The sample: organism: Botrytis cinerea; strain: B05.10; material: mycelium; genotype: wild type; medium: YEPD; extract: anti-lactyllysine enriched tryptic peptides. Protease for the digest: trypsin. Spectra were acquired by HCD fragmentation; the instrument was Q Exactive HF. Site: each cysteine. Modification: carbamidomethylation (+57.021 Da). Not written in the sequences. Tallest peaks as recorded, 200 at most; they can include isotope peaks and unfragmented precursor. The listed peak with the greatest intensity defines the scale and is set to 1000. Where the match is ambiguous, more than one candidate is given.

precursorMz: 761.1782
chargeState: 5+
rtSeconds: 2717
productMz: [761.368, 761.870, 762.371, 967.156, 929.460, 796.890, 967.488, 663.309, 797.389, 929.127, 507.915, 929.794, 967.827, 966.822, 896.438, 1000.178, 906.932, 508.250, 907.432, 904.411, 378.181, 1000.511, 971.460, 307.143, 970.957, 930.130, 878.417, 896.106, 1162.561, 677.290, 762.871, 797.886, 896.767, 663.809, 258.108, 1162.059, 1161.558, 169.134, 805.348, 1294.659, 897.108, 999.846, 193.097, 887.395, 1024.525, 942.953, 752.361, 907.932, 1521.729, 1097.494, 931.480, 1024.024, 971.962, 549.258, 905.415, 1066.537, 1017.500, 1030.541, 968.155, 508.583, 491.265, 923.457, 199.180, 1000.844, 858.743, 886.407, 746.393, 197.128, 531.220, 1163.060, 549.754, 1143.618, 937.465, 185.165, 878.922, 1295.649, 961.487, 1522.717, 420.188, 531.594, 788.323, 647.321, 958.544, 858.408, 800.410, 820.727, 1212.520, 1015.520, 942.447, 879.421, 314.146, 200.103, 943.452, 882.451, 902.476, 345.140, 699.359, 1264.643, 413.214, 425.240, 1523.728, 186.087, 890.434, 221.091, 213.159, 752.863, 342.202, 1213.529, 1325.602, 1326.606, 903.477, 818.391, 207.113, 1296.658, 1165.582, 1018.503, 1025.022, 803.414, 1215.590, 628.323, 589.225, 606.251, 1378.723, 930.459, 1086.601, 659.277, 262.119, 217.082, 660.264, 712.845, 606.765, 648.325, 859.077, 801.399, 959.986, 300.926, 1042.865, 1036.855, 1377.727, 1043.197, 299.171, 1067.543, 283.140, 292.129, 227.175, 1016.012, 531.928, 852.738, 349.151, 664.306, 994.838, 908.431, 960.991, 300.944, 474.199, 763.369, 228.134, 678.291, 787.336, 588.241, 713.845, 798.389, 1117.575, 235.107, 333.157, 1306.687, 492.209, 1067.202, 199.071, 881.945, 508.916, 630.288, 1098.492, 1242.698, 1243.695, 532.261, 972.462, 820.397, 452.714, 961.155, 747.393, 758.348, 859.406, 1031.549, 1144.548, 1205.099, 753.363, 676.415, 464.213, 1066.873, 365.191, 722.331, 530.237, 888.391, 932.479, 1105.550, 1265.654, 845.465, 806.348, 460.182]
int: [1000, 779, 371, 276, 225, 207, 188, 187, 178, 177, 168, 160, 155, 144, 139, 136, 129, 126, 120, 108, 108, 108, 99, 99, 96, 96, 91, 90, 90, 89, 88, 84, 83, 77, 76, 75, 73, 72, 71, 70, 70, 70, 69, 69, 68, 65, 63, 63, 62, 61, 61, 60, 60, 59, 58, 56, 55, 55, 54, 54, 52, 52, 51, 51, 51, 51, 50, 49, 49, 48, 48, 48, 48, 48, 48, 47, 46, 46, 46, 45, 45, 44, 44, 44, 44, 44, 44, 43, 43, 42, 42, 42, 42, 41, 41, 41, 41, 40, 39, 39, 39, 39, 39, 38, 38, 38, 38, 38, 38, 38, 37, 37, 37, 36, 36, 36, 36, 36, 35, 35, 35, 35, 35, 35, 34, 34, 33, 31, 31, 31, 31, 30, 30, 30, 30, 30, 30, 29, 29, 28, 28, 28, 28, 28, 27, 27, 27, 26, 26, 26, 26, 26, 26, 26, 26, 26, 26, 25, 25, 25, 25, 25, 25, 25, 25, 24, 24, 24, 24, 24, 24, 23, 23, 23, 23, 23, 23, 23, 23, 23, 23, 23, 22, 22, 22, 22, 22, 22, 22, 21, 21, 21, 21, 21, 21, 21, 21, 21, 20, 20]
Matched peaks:
m/z 307.143: y2 +CK
m/z 378.181: y3 +A
m/z 491.265: y4 +I
m/z 628.323: y5 +H
m/z 699.359: y6 +A
m/z 800.410: y7 +T
m/z 937.465: y8 +H
m/z 1097.494: y9 +C
m/z 549.258: y9++
m/z 1212.520: y10 +D
m/z 606.765: y10++
m/z 1325.602: y11 +L
m/z 663.309: y11++
m/z 712.845: y12++ +V
m/z 1521.729: y13 +P
m/z 507.915: y13+++
m/z 796.890: y14++ +A
m/z 531.594: y14+++
m/z 878.417: y15++ +Y
m/z 906.932: y16++ +G
m/z 942.447: y17++ +A
m/z 970.957: y18++ +G
m/z 1161.558: y22++
m/z 820.397: y23+++ +H
m/z 858.408: y24+++ +N
m/z 896.106: y25+++ +L
m/z 929.127: y26+++ +V
m/z 966.822: y27+++ +I
m/z 999.846: y28+++ +V
m/z 258.108: b3 +GAE
m/z 345.140: b4 +S
m/z 492.209: b5 +F
m/z 606.251: b6 +N
m/z 677.290: b7 +A
m/z 805.348: b8 +Q
m/z 904.411: b9 +V
m/z 1017.500: b10 +I
m/z 881.945: b17++
m/z 931.480: b18++ +V
m/z 959.986: b19++ +G
m/z 1024.024: b21++ +AG
m/z 1105.550: b22++ +Y
m/z 752.361: y13-H2O++
m/z 474.199: b5-H2O
m/z 588.241: b6-H2O
m/z 589.225: b6-NH3
m/z 659.277: b7-H2O
m/z 660.264: b7-NH3
m/z 787.336: b8-H2O
m/z 788.323: b8-NH3
m/z 886.407: b9-H2O
m/z 887.395: b9-NH3
m/z 1015.520: b21-NH3++
m/z 464.213: a5
m/z 169.134: int PV-CO
m/z 185.165: int VI-CO
m/z 186.087: int NA
m/z 193.097: int GY-CO
m/z 197.128: int PV
m/z 199.071: int ES-H2O
m/z 200.103: int AQ
m/z 207.113: int SF-CO
m/z 213.159: int VI
m/z 217.082: int ES
m/z 221.091: int GY
m/z 228.134: int QV
m/z 235.107: int SF
m/z 262.119: int FN
m/z 283.140: int PGQ
m/z 292.129: int AGY
m/z 299.171: int AQV
m/z 314.146: int NAQ
m/z 333.157: int FNA
m/z 349.151: int SFN
m/z 365.191: int LNH
m/z 413.214: int NAQV
m/z 420.188: int SFNA
m/z 425.240: int PVLD
m/z 722.331: int PVLDCH
m/z 508.250: y13+++ isotope
m/z 508.583: y13+++ 2nd isotope
m/z 508.916: y13+++ 3rd isotope
m/z 531.928: y14+++ isotope
m/z 532.261: y14+++ 2nd isotope
m/z 663.809: y11++ isotope
m/z 664.306: y11++ 2nd isotope
m/z 678.291: b7 isotope
m/z 752.863: y13-H2O++ isotope
m/z 753.363: y13-H2O++ 2nd isotope
m/z 797.389: y14++ isotope
m/z 797.886: y14++ 2nd isotope
m/z 798.389: y14++ 3rd isotope
m/z 806.348: b8 isotope
m/z 820.727: y23+++ isotope
m/z 858.743: y24+++ isotope
m/z 859.077: y24+++ 2nd isotope
m/z 859.406: y24+++ 3rd isotope
m/z 878.922: y15++ isotope
m/z 879.421: y15++ 2nd isotope
m/z 882.451: b17++ isotope
m/z 888.391: b9-NH3 isotope
m/z 896.438: y25+++ isotope
m/z 896.767: y25+++ 2nd isotope
m/z 897.108: y25+++ 3rd isotope
m/z 905.415: b9 isotope
m/z 907.432: y16++ isotope
m/z 907.932: y16++ 2nd isotope
m/z 908.431: y16++ 3rd isotope
m/z 929.460: y26+++ isotope
m/z 929.794: y26+++ 2nd isotope
m/z 930.130: y26+++ 3rd isotope
m/z 942.953: y17++ isotope
m/z 943.452: y17++ 2nd isotope
m/z 967.156: y27+++ isotope
m/z 967.488: y27+++ 2nd isotope
m/z 967.827: y27+++ 3rd isotope
m/z 971.460: y18++ isotope
m/z 971.962: y18++ 2nd isotope
m/z 972.462: y18++ 3rd isotope
m/z 1000.178: y28+++ isotope
m/z 1000.511: y28+++ 2nd isotope
m/z 1000.844: y28+++ 3rd isotope
m/z 1018.503: b10 isotope
m/z 1024.525: b21++ isotope
m/z 1025.022: b21++ 2nd isotope
m/z 1098.492: y9 isotope
m/z 1162.059: y22++ isotope
m/z 1162.561: y22++ 2nd isotope
m/z 1163.060: y22++ 3rd isotope
m/z 1213.529: y10 isotope
m/z 1326.606: y11 isotope
Suggested sequence: GAESFNAQVIVLNHPGQVGAGYAPVLDCHTAHIACK (confidence 0.99)
Mods: only the fixed ones; Calculated mass: 3800.8515 Da; Intensity explained: 65%; Bond coverage: 30 of 35